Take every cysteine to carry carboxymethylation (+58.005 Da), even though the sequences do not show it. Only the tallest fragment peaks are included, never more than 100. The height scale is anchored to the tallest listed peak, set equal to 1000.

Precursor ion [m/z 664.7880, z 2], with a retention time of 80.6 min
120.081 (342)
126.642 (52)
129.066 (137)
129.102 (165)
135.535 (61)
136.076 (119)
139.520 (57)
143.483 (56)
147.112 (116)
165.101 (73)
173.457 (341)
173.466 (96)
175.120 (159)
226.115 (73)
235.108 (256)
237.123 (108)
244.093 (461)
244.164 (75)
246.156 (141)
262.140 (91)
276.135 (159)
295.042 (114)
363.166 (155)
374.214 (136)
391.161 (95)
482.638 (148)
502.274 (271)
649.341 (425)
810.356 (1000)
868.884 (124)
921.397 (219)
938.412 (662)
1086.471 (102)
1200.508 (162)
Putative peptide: GADFQCFQQAR - secure, 99%
Mods: only the fixed ones; Chemical formula: C56H81N17O19S; Precursor neutral mass: 1327.561 Da; Residues whose order the peaks leave open: G1-A2
Peak identities:
m/z 120.081: immonium F
m/z 129.066: b_2
m/z 175.120: y_1
m/z 244.093: b_3
m/z 246.156: y_2
m/z 276.135: internal FQ
m/z 363.166: a_4
m/z 374.214: y_3
m/z 391.161: b_4
m/z 502.274: y_4
m/z 649.341: y_5
m/z 810.356: y_6
m/z 938.412: y_7
m/z 1200.508: y_9

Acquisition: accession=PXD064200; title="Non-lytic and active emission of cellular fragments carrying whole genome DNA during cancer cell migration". The sample material stems from Mus musculus. The proteins had been digested by trypsin. Analysis was carried out on Orbitrap Fusion.